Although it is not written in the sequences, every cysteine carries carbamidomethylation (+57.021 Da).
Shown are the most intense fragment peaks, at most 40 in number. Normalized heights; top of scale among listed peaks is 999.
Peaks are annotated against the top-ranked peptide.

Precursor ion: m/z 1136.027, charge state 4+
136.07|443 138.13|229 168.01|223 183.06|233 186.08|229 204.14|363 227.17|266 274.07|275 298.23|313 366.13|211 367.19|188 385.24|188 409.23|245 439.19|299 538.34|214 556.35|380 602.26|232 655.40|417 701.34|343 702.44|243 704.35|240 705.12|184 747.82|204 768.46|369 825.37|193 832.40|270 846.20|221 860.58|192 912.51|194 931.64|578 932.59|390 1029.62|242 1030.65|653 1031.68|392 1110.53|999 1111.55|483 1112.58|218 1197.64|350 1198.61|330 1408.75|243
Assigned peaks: none made
First choice: unassigned

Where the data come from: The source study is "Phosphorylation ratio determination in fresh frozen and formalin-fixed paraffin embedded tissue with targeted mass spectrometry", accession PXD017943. Organism: Homo sapiens. Sample details: material: formalin-fixed paraffin-embedded brain tissue; clinical group: normal brain. Spectra from Orbitrap Fusion Lumos. Fragment tolerance: 0.5 m/z.